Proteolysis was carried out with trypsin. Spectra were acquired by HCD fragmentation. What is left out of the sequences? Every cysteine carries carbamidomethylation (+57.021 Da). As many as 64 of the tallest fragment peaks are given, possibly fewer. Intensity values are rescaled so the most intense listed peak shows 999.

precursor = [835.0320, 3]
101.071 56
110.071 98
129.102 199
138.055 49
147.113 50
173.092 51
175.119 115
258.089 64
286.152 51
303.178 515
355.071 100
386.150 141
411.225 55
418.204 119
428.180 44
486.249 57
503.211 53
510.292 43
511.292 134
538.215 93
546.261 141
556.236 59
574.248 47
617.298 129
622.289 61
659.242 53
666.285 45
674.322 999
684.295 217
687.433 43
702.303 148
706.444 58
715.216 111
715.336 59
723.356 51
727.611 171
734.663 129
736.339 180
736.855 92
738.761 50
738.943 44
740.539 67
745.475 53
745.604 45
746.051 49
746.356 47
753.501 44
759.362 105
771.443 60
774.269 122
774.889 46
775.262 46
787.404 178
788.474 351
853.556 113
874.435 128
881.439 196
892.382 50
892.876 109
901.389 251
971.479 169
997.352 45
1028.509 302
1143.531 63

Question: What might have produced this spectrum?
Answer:
  ATSGEGAQPCQGTDDGPSLGAQDQR (0.99)

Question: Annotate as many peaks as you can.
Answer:
imm. Q 101.071
b2 173.092
y1 175.119
internal PC 258.089
y2-NH3 286.152
y2 303.178
internal QPC 386.150
y3 418.204
b5-H2O 428.180
y9^2 486.249
b6 503.211
y4 546.261
b7-H2O 556.236
b7 574.248
y5 617.298
internal PCQGTD 659.242
y6 674.322
b8-H2O 684.295
b8 702.303
y7 787.404
y8 874.435
y17-H2O^2 892.382
y17-NH3^2 892.876
y17^2 901.389
y9 971.479
y10 1028.509
y11 1143.531

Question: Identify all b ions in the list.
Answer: b2, b6, b7 and b8.